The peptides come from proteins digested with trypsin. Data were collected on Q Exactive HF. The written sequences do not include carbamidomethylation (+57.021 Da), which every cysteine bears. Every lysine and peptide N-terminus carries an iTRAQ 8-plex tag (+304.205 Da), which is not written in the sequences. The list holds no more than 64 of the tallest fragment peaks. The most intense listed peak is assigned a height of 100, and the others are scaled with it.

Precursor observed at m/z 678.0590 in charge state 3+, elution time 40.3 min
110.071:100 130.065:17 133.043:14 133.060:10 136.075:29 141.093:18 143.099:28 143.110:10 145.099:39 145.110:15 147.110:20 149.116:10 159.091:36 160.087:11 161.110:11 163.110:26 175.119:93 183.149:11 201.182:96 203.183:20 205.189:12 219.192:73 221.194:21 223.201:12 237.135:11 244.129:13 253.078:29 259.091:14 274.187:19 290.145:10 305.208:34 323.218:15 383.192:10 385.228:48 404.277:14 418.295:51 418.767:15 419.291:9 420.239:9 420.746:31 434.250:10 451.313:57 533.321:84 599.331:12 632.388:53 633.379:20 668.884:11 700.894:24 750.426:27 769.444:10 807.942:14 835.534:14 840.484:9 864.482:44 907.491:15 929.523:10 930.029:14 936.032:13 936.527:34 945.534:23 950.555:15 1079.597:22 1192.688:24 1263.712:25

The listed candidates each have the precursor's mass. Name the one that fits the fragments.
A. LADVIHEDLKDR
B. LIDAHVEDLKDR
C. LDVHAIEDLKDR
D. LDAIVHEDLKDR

LDVHAIEDLKDR (C). b and y ion matches: 9 for A, 9 for B, 19 for C and 11 for D.

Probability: 99%
Assigned peaks:
110.071 immonium H
175.119 y1
237.135 int VH
290.145 y2
385.228 b4(2+)
418.295 b1
420.746 b5(2+)
533.321 b2
599.331 b8(2+)
632.388 b3
700.894 y9(2+)
750.426 y10(2+)
769.444 b4
807.942 y11(2+)
835.534 y4
840.484 b5
929.523 b11(2+)
930.029 b11(2+) M+1
950.555 y5
1079.597 y6
1192.688 y7
1263.712 y8